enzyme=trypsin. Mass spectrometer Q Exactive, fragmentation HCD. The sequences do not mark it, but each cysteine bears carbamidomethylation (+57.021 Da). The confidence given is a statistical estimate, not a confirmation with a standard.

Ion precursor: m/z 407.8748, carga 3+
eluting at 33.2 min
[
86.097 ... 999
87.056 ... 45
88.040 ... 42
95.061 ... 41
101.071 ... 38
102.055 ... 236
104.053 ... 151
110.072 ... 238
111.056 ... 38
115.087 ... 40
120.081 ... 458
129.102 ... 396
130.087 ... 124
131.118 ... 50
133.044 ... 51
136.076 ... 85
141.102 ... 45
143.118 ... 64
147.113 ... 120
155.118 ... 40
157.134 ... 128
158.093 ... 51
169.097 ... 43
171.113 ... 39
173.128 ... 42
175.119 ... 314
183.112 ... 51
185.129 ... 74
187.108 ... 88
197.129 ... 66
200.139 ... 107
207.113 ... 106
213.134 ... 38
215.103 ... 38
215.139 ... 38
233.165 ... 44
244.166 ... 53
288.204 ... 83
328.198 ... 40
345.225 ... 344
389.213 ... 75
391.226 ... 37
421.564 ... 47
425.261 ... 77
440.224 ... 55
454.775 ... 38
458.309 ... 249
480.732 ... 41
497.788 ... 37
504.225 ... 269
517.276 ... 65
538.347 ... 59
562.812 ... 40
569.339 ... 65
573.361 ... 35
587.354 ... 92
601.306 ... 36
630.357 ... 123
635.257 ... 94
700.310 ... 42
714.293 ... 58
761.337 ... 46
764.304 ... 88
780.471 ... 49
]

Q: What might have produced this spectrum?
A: M[+15.9949]RAEMELGLR (prob. 98%)

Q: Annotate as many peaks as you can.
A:
86.10: imm. L/I
102.06: imm. E
104.05: imm. M
143.12: LG-CO internal
158.09: y1-NH3
171.11: LG internal
175.12: y1
288.20: y2
328.20: y3-NH3
345.23: y3
440.22: b4-CH4SO
458.31: y4
504.23: b4
569.34: y5-H2O
587.35: y5
635.26: b5
700.31: b6-CH4SO
764.30: b6

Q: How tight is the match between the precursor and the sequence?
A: We calculate m/z 407.8741, so the error is +1.6 ppm.

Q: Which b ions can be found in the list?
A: b4, b5 and b6.

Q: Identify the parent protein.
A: Hexokinase-1 (HK1, P19367, Homo sapiens), residues 491 to 500.

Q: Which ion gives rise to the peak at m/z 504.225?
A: Identity of m/z 504.225: b4 - the first 4 residues (MRAE), charge 1+.